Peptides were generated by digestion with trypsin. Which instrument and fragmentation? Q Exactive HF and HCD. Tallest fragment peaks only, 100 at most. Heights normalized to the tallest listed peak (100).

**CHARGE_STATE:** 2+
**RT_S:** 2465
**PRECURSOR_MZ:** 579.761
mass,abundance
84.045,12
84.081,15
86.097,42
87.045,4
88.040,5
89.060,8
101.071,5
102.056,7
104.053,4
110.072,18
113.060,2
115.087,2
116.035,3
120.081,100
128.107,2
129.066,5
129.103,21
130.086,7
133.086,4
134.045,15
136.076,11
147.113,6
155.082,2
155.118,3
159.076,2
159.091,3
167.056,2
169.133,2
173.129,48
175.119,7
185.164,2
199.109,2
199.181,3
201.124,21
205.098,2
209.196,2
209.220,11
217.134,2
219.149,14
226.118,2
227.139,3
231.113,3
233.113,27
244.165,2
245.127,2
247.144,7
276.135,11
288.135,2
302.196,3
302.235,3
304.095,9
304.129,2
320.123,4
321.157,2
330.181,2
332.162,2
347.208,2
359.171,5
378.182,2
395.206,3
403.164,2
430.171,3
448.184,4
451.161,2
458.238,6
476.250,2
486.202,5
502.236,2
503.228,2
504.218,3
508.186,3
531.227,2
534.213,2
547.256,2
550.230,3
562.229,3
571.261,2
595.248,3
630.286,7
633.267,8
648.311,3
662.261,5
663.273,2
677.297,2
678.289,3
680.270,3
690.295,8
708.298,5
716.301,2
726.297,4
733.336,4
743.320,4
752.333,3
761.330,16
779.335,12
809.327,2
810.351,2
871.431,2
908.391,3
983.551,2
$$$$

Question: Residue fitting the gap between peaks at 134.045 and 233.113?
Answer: The match is valine (V): gap 99.068, residue mass 99.068.

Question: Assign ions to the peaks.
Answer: 134.05: y1, 233.11: y2, 201.12: b2, 332.16: b3, 504.22: b5, 708.30: b7, 779.34: b8, 116.04: y1-H2O, 752.33: y7-H2O, 486.20: b5-H2O, 633.27: b6-H2O, 690.30: b7-H2O, 761.33: b8-H2O, 908.39: b9-H2O, 173.13: a2, 101.07: internal-GA-CO, 129.07: internal-GA, 205.10: internal-FG, 219.15: internal-FV-CO, 247.14: internal-FV, 276.14: internal-FGA, 288.14: internal-VMG, 304.10: internal-MGD, 320.12: internal-GDF, 403.16: internal-VMGD, 451.16: internal-MGDF, 88.04: imm(D), 104.05: imm(M), 120.08: imm(F)

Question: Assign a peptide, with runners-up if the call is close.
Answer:
- TVMGDFGAFVD, very high, 99%

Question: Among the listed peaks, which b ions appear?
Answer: b2, b3, b5, b7 and b8.